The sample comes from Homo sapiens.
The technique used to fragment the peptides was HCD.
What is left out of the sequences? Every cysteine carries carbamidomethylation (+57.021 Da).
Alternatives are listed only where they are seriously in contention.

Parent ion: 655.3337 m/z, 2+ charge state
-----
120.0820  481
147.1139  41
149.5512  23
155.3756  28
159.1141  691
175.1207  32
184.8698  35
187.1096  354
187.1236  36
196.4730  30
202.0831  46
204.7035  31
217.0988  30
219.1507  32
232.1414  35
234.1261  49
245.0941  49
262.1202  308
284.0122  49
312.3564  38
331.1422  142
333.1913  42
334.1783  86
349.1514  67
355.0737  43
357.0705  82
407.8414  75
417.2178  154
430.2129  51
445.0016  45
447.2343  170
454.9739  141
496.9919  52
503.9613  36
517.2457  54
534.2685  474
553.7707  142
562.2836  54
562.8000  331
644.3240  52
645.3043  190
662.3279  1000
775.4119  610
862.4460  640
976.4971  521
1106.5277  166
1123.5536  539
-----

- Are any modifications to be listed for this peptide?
  No, none to report.

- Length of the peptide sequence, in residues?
  Residue count: 12.

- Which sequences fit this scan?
  SVFNSIQSNTGR, high

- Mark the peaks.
  175.1207	y1
232.1414	y2
333.1913	y3
447.2343	y4
534.2685	y5
662.3279	y6
775.4119	y7
862.4460	y8
976.4971	y9
1123.5536	y10
562.2836	y10^2+
187.1096	b2
334.1783	b3
645.3043	y6-NH3
1106.5277	y10-NH3
553.7707	y10-NH3^2+
430.2129	b4-H2O
517.2457	b5-H2O
159.1141	a2
202.0831	internal-NS
234.1261	internal-FN-CO
262.1202	internal-FN
331.1422	internal-FNS-H2O
349.1514	internal-FNS
120.0820	immonium F